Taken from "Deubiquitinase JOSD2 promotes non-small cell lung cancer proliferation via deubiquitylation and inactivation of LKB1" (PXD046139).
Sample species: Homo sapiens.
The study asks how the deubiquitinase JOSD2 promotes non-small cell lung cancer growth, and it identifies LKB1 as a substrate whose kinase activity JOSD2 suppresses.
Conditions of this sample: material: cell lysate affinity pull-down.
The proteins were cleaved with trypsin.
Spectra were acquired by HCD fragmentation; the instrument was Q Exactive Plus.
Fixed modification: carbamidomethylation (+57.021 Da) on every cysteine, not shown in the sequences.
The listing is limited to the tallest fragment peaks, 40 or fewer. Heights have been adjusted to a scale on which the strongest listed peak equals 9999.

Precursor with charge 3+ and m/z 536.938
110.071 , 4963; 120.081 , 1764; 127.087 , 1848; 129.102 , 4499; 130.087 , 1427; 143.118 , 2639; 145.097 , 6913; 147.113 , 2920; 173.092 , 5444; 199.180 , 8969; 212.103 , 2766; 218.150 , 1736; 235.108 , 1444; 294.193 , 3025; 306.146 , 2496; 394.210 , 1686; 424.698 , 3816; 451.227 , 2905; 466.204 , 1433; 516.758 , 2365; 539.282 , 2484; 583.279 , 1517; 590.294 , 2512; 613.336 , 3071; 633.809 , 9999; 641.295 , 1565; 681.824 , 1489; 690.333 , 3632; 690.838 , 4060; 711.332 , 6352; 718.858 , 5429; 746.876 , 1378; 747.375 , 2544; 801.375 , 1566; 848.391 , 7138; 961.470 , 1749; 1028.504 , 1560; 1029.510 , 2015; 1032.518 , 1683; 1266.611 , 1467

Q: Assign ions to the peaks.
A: 110.07 = imm(H); 120.08 = imm(F); 129.10 = y1-H2O; 130.09 = y1-NH3; 145.10 = a2; 147.11 = y1; 173.09 = b2; 212.10 = b3-H2O; 235.11 = int SF; 306.15 = int SFA; 424.70 = y8++; 516.76 = y10++; 539.28 = y5; 590.29 = y11++; 633.81 = y12++; 711.33 = y7; 718.86 = y14++; 848.39 = y8; 961.47 = y9; 1032.52 = y10; 1266.61 = y12

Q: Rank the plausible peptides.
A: ATGISFAIHGN(+0.98)FSGTK [confident, 98%]